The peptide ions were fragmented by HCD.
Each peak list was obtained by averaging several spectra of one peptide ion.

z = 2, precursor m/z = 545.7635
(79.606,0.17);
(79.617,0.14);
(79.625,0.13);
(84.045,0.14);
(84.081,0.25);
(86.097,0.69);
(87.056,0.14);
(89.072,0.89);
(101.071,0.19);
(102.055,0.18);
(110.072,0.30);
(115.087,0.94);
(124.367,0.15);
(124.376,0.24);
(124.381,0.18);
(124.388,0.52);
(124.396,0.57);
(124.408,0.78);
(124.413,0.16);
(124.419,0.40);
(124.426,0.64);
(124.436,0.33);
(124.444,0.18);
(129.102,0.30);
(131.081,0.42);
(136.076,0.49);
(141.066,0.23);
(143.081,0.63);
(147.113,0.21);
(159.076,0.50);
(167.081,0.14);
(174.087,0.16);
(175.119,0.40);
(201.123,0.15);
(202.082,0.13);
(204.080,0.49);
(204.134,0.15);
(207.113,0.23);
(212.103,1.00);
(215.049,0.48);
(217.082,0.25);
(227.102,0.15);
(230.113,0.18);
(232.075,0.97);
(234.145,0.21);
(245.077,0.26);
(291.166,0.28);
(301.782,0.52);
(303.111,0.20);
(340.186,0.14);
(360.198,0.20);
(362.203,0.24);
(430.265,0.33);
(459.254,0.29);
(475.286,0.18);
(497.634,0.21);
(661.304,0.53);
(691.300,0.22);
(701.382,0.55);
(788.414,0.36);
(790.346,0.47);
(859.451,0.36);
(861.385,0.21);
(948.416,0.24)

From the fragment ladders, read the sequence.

The precursor sits at m/z 545.7635 with charge 2+, so the neutral mass is 1089.512 Da.

y fragments, read from the C-terminus, starting with one water and one proton (19.018):
y1 147.113: +128.095 = K
y2 204.134: +57.021 = G
y3 291.166: +87.032 = S
y4 362.203: +71.037 = A
y5 475.286: +113.083 = L/I
y7 701.382: +226.096 = tentatively E + P, order unknown
y8 788.414: +87.032 = S
y9 859.451: +71.037 = A
How far from the last y ion to MH+? 231.07 = tentatively C + Q, order unknown

The b ions, taken from the N-terminus, build up from a proton (1.007):
b2 232.075: +231.068 = tentatively C + Q, order unknown
b3 303.111: +71.036 = A

These singly charged ions give only part of the sequence: [gap 231.068]AS[gap 226.096]LASGK. Leu and Ile weigh the same, so both are written L.

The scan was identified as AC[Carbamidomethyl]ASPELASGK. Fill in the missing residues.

231.068: AC[Carbamidomethyl], 231.068 by calculation
226.096: PE, 226.095 by calculation
Its calculated mass is 1089.512 Da, and the precursor gives 1089.512.

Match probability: 99%
Labelled peaks:
147.113 y1 +K
204.134 y2 +G
291.166 y3 +S
362.203 y4 +A
475.286 y5 +L
701.382 y7 +PE
788.414 y8 +S
859.451 y9 +A
232.075 b2 +AC[Carbamidomethyl]
303.111 b3 +A
129.102 y1-H2O
204.080 a2
340.186 int PEL
84.045 immonium E-H2O
84.081 immonium K-NH3
86.097 immonium L/I
102.055 immonium E